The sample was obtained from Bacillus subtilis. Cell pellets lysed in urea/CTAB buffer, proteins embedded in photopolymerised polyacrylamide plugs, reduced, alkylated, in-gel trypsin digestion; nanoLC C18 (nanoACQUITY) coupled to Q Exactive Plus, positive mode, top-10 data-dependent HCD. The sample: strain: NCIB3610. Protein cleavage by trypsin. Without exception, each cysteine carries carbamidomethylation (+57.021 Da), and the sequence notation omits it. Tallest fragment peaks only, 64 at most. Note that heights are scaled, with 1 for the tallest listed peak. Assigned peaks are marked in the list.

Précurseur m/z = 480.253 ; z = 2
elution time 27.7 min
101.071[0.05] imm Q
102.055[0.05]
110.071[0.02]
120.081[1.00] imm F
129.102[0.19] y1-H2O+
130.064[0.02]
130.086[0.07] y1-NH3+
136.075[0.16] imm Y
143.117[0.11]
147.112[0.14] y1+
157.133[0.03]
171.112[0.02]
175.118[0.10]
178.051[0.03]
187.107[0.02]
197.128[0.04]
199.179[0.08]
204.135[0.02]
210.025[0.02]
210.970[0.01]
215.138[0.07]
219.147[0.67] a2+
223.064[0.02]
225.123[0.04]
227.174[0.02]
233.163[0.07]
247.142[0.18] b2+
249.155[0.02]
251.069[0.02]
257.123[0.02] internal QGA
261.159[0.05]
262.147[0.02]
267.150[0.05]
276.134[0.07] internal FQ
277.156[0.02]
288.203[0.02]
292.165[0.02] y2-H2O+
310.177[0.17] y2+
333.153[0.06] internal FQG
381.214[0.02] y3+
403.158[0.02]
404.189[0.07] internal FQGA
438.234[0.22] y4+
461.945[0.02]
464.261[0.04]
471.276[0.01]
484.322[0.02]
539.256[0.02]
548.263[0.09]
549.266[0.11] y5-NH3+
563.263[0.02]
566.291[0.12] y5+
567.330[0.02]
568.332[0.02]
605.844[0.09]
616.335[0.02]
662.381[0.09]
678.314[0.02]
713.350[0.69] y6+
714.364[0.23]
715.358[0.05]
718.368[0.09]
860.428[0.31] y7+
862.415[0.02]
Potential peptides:
1. VFFQGAYK (99%)
Mods: none | Chemical formula: C48H66N10O11 | Calculated mass: 958.4913 Da | Explained intensity: 70% | Cleavages seen: 7 of 7 | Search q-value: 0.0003